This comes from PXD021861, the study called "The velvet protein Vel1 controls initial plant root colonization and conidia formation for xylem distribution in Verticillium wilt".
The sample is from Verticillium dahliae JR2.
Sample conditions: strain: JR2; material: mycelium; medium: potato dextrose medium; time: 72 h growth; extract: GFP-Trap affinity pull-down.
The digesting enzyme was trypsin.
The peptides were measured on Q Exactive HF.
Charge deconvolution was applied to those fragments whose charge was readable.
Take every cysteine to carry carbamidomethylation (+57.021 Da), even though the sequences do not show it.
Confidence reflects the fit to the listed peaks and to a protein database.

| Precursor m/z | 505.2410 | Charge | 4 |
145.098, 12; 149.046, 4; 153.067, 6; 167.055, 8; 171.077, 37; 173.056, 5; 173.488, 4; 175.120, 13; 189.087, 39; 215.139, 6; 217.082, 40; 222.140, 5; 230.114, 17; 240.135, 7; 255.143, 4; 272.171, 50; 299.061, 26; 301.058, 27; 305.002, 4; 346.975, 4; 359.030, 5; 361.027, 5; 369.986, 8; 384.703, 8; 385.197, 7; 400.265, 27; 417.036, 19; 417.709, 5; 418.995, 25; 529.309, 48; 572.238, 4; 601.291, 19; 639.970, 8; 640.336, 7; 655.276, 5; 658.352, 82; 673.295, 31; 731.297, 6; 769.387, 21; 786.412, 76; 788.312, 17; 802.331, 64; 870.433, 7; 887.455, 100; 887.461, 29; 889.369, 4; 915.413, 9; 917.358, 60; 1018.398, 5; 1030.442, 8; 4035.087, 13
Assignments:
y_1 +R 175.120
y_2 +P 272.171
y_3 +K 400.265
y_4 +E 529.309
y_5 +E 658.352
y_6 +Q 786.412
y_7 +T 887.455
y_15^3+ 601.291
b_2 +TD 217.082
b_6 673.295
b_8 +TD 889.369
b_9 +E 1018.398
y_2-NH3 255.143
y_5-H2O 640.336
y_6-NH3 769.387
y_6-H2O^2+ 384.703
y_6-NH3^2+ 385.197
y_7-NH3 870.433
b_6-H2O 655.276
a_2 189.087
int IT 215.139
int TQ 230.114
Best candidate: TDANRDTDEITQEEKPR, near certain, 99%
Modified residues: none; Chemical formula: C80H132N26O35; Calculated mass: 2016.9348 Da; Matched intensity: 59%; Cleavages seen: 11 of 16; Observed mass: 2016.935 Da